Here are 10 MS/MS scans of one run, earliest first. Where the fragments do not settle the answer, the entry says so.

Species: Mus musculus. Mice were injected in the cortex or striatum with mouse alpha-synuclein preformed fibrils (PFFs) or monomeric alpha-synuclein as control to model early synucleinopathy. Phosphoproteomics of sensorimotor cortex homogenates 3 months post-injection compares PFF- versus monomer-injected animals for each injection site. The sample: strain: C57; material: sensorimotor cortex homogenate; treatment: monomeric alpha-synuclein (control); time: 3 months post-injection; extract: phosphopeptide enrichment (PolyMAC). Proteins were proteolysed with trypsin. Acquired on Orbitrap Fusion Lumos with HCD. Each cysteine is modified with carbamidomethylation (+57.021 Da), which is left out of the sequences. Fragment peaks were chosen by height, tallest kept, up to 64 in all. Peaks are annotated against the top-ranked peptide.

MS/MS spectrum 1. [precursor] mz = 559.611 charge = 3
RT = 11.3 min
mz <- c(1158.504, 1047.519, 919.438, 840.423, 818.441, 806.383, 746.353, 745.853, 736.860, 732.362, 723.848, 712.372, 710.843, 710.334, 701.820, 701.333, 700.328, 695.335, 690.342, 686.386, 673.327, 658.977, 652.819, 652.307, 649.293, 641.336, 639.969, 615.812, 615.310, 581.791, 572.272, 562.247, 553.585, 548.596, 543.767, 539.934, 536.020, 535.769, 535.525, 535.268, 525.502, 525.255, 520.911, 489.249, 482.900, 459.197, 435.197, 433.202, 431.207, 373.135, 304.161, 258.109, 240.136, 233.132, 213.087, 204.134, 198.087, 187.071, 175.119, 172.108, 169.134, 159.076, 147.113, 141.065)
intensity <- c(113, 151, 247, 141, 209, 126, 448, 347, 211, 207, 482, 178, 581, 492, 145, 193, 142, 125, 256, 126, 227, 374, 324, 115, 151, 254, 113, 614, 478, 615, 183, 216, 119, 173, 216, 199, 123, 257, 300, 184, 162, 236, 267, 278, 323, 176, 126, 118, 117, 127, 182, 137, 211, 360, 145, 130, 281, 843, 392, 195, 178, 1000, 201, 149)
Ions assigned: none
Candidates: no confident match

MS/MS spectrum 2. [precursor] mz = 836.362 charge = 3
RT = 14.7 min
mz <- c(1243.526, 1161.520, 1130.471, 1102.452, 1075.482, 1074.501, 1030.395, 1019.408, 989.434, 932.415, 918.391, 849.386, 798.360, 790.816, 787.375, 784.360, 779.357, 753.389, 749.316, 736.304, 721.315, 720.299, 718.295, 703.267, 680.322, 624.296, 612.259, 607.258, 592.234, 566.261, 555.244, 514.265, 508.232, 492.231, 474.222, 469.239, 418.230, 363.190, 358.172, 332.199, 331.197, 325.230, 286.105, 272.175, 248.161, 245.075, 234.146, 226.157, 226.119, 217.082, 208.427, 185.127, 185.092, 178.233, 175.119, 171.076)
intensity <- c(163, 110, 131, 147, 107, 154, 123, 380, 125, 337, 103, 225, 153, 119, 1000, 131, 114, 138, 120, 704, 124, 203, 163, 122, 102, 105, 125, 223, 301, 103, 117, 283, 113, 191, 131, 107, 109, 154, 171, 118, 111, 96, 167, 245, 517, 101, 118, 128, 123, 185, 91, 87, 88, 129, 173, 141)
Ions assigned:
171.076: b3-NH3^2+
226.119: b2-NH3
248.161: y2
358.172: b3
363.190: y3
474.222: y4-H2O
492.231: y4
514.265: b5
607.258: y5
718.295: y6-H2O
736.304: y6
753.389: b7-H2O
849.386: y7
932.415: y8-H3PO4
1030.395: y8
1074.501: b10
1130.471: b20^2+
1161.520: b11
Candidates:
#1 KNDGVKESSESTNTT[+79.9663]IEDEDTK (confidence 0.50)
#2 KNDGVKESSESTNT[+79.9663]TIEDEDTK (confidence 0.15)
#3 KNDGVKESSES[+79.9663]TNTTIEDEDTK (confidence 0.15)
#4 KNDGVKESSEST[+79.9663]NTTIEDEDTK (confidence 0.10)

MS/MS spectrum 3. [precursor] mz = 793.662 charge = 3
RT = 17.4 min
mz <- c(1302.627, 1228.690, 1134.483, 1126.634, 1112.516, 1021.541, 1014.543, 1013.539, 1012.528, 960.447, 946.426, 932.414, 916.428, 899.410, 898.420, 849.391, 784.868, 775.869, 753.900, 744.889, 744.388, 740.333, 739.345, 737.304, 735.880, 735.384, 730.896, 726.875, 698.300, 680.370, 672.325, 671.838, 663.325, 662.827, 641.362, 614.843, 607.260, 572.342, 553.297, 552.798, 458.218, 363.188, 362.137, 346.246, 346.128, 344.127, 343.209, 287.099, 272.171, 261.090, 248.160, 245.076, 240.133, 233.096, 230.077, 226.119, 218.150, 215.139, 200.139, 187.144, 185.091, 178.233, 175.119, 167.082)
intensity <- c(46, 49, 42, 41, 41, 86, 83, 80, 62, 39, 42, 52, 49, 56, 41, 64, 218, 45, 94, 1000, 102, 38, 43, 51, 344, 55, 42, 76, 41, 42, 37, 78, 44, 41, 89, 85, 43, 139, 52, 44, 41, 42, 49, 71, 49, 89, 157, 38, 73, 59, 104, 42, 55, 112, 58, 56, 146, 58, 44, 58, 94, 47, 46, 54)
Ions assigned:
230.077: b2
248.160: y2
287.099: b3
363.188: y3
607.260: y5
698.300: y18^3+
849.391: y7
932.414: y8-H3PO4
946.426: b9
1134.483: b11
Candidates:
#1 NDGVKESSESTNTT[+79.9663]IEDEDTK (confidence 0.60)
#2 NDGVKESSESTNT[+79.9663]TIEDEDTK (confidence 0.15)
#3 NDGVKESSES[+79.9663]TNTTIEDEDTK (confidence 0.05)
#4 none of these (confidence 0.20)

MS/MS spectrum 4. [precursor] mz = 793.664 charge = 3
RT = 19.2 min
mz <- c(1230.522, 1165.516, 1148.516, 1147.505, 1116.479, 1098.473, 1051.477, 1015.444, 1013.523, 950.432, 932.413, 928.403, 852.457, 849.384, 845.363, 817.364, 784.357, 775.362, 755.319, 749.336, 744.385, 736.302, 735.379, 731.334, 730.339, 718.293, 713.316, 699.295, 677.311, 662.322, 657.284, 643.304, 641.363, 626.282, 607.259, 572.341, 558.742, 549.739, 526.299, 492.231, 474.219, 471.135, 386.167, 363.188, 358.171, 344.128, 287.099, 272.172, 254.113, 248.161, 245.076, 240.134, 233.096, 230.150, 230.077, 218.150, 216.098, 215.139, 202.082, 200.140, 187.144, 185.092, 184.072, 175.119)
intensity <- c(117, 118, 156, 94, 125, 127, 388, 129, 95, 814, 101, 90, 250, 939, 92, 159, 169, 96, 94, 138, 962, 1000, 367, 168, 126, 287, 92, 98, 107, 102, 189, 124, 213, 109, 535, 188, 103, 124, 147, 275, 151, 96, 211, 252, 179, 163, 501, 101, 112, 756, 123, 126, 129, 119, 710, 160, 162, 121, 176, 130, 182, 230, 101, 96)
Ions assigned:
187.144: internal TI-CO
202.082: a2
215.139: internal TI
216.098: internal TN
230.077: b2
230.150: y2-H2O
245.076: internal ED
248.161: y2
287.099: b3
358.171: a4
363.188: y3
386.167: b4
474.219: y4-H2O
492.231: y4
558.742: b11-H3PO4^2+
607.259: y5
626.282: b6-NH3
643.304: b6
713.316: b7-NH3
718.293: y6-H2O
730.339: b7
736.302: y6
817.364: b8
849.384: y7
928.403: b9-H2O
932.413: y8-H2O
950.432: y8
1015.444: b10-H3PO4
1051.477: y9
1116.479: b11-H3PO4
1147.505: y10-H2O
1165.516: y10
1230.522: b12-H3PO4
Candidates:
#1 NDGVKESSES[+79.9663]TNTTIEDEDTK (confidence 0.65)
#2 NDGVKESS[+79.9663]ESTNTTIEDEDTK (confidence 0.30)

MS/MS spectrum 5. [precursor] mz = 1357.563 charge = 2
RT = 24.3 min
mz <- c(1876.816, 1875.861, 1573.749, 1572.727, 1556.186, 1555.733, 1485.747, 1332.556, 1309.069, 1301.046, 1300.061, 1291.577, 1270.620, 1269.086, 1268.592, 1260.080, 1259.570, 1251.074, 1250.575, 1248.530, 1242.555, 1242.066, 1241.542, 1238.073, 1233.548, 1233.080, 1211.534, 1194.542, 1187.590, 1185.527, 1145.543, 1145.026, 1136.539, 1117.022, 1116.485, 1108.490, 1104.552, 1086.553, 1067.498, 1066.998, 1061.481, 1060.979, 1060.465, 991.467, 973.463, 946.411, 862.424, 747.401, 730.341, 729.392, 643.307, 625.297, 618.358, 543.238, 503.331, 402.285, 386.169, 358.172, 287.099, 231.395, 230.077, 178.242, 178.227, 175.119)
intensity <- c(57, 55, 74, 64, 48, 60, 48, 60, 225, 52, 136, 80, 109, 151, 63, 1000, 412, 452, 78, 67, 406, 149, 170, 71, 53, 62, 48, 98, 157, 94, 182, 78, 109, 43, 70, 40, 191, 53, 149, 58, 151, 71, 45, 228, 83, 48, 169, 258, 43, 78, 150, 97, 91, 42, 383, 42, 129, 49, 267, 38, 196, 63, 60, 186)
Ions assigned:
175.119: y1
230.077: b2
287.099: b3
358.172: a4
386.169: b4
402.285: y3
503.331: y4
618.358: y5
625.297: b6-H2O
643.307: b6
729.392: y6-H2O
730.341: b7
747.401: y6
862.424: y7
946.411: b9
973.463: y8-H2O
991.467: y8
1086.553: y9-H2O
1104.552: y9
1116.485: b11-H2O
1187.590: y10-H3PO4
1248.530: b12
Candidates:
#1 NDGVKESSESTNT[+79.9663]T[+79.9663]IEDEDTKVR (confidence 0.65)
#2 NDGVKESSES[+79.9663]TNTT[+79.9663]IEDEDTKVR (confidence 0.15)
#3 NDGVKESSEST[+79.9663]NTT[+79.9663]IEDEDTKVR (confidence 0.10)

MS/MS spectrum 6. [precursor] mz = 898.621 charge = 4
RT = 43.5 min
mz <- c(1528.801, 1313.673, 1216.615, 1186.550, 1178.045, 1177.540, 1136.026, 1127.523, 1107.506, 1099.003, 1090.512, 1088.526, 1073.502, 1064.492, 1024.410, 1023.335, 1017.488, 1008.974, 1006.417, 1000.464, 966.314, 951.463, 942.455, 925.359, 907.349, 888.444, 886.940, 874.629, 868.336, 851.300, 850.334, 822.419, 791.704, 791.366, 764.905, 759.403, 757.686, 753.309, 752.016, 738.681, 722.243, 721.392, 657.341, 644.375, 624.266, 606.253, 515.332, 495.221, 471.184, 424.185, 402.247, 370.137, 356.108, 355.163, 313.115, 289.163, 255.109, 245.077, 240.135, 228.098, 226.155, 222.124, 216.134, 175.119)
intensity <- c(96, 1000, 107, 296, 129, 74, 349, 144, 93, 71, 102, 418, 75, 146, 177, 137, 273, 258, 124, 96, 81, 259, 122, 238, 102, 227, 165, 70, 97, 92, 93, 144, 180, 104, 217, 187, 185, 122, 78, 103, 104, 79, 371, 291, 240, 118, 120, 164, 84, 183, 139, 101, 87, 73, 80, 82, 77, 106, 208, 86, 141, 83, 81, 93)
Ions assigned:
175.119: y1
216.134: internal SK
222.124: b2-H2O
226.155: internal KP
240.135: b2
245.077: internal ED
289.163: y2
402.247: y3
424.185: b4-H3PO4
495.221: b5-H3PO4
515.332: y4
624.266: b6-H3PO4
644.375: y5
657.341: y11^2+
721.392: y12^2+
722.243: b6
753.309: b7-H3PO4
759.403: y6
764.905: y13^2+
822.419: y14^2+
868.336: b8-H3PO4
886.940: y15^2+
888.444: y7
925.359: b9-H3PO4
942.455: y16-H2O^2+
951.463: y16^2+
966.314: b8
1000.464: y8-NH3
1008.974: y17^2+
1017.488: y8
1023.335: b9
1064.492: y18-NH3^2+
1088.526: y9
1107.506: y19-H3PO4^2+
1136.026: y20-H3PO4^2+
1186.550: y21-H3PO4^2+
1216.615: y10
1313.673: y11
1528.801: y13
Candidates:
#1 [-17.0265]-QKS[+79.9663]DAEEDGVTGS[+79.9663]QDEEDSKPKAEEDEILNR (confidence 0.95)
PTMs: cyclisation to pyroglutamate on the N-terminus, phosphorylation on S3 and phosphorylation on S13
Stretches of unproven order: Q1-K2, S3-E6, E7-D8, V10-Q14

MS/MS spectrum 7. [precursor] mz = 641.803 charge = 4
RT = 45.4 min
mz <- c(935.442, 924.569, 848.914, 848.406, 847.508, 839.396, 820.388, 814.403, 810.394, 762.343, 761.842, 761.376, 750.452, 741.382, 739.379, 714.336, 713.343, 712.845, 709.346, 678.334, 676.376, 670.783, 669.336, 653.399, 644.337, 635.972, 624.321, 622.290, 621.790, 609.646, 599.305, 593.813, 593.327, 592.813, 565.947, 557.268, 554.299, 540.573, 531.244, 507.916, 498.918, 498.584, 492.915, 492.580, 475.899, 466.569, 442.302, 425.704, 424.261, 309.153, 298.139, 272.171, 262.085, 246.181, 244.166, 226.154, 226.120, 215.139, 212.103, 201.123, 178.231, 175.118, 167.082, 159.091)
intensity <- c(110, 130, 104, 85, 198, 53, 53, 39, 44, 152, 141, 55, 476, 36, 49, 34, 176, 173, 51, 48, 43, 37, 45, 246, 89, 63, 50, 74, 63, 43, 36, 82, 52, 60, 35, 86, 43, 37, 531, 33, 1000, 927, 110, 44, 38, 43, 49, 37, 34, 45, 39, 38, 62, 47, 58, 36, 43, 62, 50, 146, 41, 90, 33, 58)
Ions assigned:
244.166: a3
246.181: y2
424.261: y8^2+
442.302: y4
557.268: b10-H3PO4^2+
621.790: b11-H3PO4^2+
622.290: b11-H3PO4^2+ isotope
644.337: b6
653.399: y6
670.783: b11^2+
678.334: b12-H3PO4^2+
750.452: y7
761.842: b13-H3PO4^2+
762.343: b13-H3PO4^2+ isotope
847.508: y8
Candidates:
#1 TGIRTDS[+79.9663]REDEIS[+79.9663]PPPPNPVVK (confidence 0.80)
#2 T[+79.9663]GIRTDSREDEIS[+79.9663]PPPPNPVVK (confidence 0.05)
#3 none of these (confidence 0.15)

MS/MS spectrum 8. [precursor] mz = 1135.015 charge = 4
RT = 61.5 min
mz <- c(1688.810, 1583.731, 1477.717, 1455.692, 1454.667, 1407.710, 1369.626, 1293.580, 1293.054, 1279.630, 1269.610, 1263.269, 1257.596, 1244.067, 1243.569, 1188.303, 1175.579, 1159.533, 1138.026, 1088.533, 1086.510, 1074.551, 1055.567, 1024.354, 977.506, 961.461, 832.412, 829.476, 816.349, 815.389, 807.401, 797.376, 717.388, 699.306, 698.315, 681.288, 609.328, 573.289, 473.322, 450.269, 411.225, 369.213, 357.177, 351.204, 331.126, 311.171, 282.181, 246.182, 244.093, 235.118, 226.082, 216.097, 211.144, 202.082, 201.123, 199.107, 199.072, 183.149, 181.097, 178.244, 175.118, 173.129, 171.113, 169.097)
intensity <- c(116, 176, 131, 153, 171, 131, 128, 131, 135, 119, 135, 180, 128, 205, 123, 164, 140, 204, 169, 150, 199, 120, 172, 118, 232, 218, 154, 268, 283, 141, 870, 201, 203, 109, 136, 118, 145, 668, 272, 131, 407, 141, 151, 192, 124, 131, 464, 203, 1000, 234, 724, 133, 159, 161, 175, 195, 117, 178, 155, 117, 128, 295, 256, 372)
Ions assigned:
175.118: y1
216.097: a2
226.082: b2-H2O
244.093: b2
282.181: internal PAL
357.177: b3
411.225: internal PALE
473.322: y4
717.388: y6
815.389: y7-NH3
832.412: y7
961.461: y8
1074.551: y9
1175.579: y10
1293.054: y23-NH3^2+
1454.667: b13-H2O
1477.717: y13
1583.731: y28^2+
Candidates:
#1 ENIPT[+79.9663]PALEPQTTVIHNPDGNKESTES[+79.9663]SNTTIEDEDVKAR (confidence 0.20)
#2 ENIPT[+79.9663]PALEPQTTVIHNPDGNKES[+79.9663]TESSNTTIEDEDVKAR (confidence 0.15)
#3 ENIPT[+79.9663]PALEPQTTVIHNPDGNKEST[+79.9663]ESSNTTIEDEDVKAR (confidence 0.10)
#4 ENIPT[+79.9663]PALEPQT[+79.9663]TVIHNPDGNKESTESSNTTIEDEDVKAR (confidence 0.10)
#5 none of these (confidence 0.45)

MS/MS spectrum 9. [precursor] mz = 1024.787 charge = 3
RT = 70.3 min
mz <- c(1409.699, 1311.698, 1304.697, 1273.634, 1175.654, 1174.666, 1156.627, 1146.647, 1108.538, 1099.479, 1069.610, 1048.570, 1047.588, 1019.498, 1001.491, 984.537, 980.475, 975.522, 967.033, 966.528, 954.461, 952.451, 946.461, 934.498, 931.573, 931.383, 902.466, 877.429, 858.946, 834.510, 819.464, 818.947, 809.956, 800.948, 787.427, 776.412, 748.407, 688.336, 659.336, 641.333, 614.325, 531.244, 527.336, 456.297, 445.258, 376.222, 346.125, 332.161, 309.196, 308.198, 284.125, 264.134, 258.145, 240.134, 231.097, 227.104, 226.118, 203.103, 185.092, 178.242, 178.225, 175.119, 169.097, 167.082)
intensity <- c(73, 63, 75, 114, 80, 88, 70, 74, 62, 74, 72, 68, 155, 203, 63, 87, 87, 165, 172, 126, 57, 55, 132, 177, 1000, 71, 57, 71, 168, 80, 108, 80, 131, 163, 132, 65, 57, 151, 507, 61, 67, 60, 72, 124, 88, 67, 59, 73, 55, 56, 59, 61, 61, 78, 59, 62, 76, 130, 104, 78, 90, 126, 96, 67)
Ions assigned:
203.103: a2
231.097: b2
258.145: y2-NH3
284.125: internal PGE
346.125: b3
376.222: y3
641.333: y6-H2O
659.336: y6
787.427: y7
934.498: y8
1047.588: y9
1146.647: y10
Candidates:
#1 TEDGTANAGSDYEFT[+79.9663]EGTVIFKPGETQK (confidence 0.25)
#2 TEDGTANAGS[+79.9663]DYEFTEGTVIFKPGETQK (confidence 0.20)
#3 TEDGT[+79.9663]ANAGSDYEFTEGTVIFKPGETQK (confidence 0.20)
#4 TEDGTANAGSDY[+79.9663]EFTEGTVIFKPGETQK (confidence 0.10)
#5 none of these (confidence 0.25)

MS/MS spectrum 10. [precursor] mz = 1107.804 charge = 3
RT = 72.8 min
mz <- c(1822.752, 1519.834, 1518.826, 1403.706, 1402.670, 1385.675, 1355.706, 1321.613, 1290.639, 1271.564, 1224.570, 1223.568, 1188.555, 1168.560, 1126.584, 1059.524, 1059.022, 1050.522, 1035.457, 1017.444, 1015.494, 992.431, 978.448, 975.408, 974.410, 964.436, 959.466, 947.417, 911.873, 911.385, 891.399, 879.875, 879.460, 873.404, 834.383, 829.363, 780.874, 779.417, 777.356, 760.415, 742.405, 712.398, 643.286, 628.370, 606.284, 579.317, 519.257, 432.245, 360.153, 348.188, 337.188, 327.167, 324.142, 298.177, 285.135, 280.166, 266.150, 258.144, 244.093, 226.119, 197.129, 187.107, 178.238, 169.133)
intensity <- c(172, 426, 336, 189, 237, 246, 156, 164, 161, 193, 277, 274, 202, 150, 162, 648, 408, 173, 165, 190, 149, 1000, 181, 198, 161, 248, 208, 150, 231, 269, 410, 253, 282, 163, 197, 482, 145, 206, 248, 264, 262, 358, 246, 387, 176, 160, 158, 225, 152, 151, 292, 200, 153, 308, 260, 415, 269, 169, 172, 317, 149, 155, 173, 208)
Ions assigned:
187.107: y2-NH3
280.166: internal PVT-H2O
285.135: b2
298.177: internal PVT
348.188: y4
519.257: y7
606.284: y8
643.286: b5
777.356: y11
829.363: b6
834.383: y12
891.399: y13
911.385: y25-H3PO4^2+
964.436: b18-H3PO4^2+
974.410: b7-H2O
975.408: b7-NH3
992.431: b7
1017.444: y15-H2O
1035.457: y15
1188.555: b9
1271.564: b10-H2O
1385.675: b11-NH3
1402.670: b11
Candidates:
#1 HFTEQWYPVTLPTGSGGS[+79.9663]GGM[+15.9949]GSGGGGGSGGGSGGK (confidence 0.35)
#2 HFTEQWYPVTLPTGS[+79.9663]GGSGGM[+15.9949]GSGGGGGSGGGSGGK (confidence 0.25)
#3 HFTEQWYPVTLPT[+79.9663]GSGGSGGM[+15.9949]GSGGGGGSGGGSGGK (confidence 0.15)
#4 HFTEQWYPVT[+79.9663]LPTGSGGSGGM[+15.9949]GSGGGGGSGGGSGGK (confidence 0.05)
#5 none of these (confidence 0.20)